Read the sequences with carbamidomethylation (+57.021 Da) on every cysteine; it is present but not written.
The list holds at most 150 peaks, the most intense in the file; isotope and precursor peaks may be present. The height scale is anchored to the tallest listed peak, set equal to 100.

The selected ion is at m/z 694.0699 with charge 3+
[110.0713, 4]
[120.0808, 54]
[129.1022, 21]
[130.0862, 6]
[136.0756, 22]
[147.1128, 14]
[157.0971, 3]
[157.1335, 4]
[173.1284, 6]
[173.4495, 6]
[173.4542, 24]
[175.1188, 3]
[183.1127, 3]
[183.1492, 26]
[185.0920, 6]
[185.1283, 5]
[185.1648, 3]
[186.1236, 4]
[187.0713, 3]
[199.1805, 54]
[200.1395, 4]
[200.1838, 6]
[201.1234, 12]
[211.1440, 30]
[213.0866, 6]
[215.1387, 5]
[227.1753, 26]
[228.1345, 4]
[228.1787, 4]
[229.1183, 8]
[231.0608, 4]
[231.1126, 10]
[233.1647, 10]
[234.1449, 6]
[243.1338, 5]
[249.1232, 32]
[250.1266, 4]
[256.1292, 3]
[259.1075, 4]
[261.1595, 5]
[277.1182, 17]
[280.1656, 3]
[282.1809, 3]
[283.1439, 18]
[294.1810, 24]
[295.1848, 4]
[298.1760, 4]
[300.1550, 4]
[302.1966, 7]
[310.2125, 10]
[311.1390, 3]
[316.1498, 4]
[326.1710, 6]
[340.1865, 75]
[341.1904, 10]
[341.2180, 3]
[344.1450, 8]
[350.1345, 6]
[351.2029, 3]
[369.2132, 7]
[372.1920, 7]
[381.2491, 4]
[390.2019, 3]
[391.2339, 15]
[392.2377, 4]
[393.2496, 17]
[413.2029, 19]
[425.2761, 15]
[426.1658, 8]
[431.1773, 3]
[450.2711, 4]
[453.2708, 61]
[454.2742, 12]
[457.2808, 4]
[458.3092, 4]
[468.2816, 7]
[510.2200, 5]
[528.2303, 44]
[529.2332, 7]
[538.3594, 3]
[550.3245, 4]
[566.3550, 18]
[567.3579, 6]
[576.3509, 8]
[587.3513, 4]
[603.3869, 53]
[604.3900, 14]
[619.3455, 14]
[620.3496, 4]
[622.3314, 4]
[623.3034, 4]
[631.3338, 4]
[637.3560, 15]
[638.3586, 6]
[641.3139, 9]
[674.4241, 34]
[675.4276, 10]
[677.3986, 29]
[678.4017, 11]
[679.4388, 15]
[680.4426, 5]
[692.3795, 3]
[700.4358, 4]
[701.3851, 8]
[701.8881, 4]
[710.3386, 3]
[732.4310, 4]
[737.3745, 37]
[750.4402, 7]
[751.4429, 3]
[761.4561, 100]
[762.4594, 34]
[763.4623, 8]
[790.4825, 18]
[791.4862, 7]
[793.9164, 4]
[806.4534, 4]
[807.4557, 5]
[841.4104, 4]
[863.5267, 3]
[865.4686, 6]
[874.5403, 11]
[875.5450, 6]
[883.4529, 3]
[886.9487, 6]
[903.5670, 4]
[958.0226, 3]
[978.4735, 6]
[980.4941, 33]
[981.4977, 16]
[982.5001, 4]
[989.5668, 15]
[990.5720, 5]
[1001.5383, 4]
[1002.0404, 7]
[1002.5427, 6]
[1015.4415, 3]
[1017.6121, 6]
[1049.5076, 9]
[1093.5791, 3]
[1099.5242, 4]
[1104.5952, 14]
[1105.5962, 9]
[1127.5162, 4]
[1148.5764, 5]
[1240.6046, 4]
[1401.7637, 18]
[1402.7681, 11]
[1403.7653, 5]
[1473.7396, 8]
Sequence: IIPIEIPSLDDLSAPIVFK - confident, 98%
Modifications: none
Precursor mass error: +0.5 ppm
Share of listed intensity explained: 57%
Backbone bonds with an ion: 13 of 18
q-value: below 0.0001
Precursor neutral mass: 2079.188 Da
Stretches of unproven order: P3-E5, P7-S8, P15-I16
Ions assigned: 761.4561 (y7); 340.1865 (PIE internal); 453.2708 (IPIE internal); 120.0808 (imm(F)); 199.1805 (a2); 603.3869 (y5); 528.2303 (PSLDD internal); 674.4241 (y6); 762.4594 (y7 isotope); 227.1753 (b2); 294.1810 (y2); 129.1022 (y1-H2O); 413.2029 (PSLD internal); 1401.7637 (y13); 566.3550 (b5); 393.2496 (y3); 989.5668 (y9); 679.4388 (b6); 637.3560 (PIEIPS internal); 1104.5952 (y10); 147.1128 (y1); 604.3900 (y5 isotope); 454.2742 (IPIE internal isotope); 874.5403 (y8); 1402.7681 (y13 isotope); 310.2125 (PIV internal); 675.4276 (y6 isotope); 341.1904 (PIE internal isotope); 641.3139 (PSLDDL internal); 1105.5962 (y10 isotope); 344.1450 (LDD internal); 701.3851 (y13^2); 763.4623 (y7 2nd isotope); 529.2332 (PSLDD internal isotope); 302.1966 (y5^2); 369.2132 (LSAP internal); 200.1838 (a2 isotope); 130.0862 (y1-NH3); 875.5450 (y8 isotope); 567.3579 (b5 isotope); 638.3586 (PIEIPS internal isotope); 990.5720 (y9 isotope); 680.4426 (b6 isotope); 1403.7653 (y13 2nd isotope); 701.8881 (y13^2 isotope); 550.3245 (PIEIP internal); 381.2491 (APIV internal); 298.1760 (IPS internal); 316.1498 (SLD internal); 228.1787 (b2 isotope); 295.1848 (y2 isotope); 457.2808 (PIVF internal); 538.3594 (a5); 282.1809 (API internal); 280.1656 (IPS-H2O internal); 692.3795 (y13-H2O^2); 256.1292 (SAP internal); 863.5267 (b8); 431.1773 (SLDD internal)
Likely interfering peptide: FYDALPDIVAHYMAEISK [z=3] - 234.1449 (y2); 311.1390 (b2); 426.1658 (b3); 841.4104 (y7); 978.4735 (y8); 1049.5076 (y9); 1148.5764 (y10); 1473.7396 (y13)

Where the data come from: Organisms in this study: Sulfurospirillum multivorans and Sulfurospirillum cavolei NBRC 109482. Sample conditions: material: cells; extract: crude extract, short SDS gel cleanup. Proteins were digested with trypsin. Peptides were fragmented with HCD and the spectra were recorded on Orbitrap Fusion.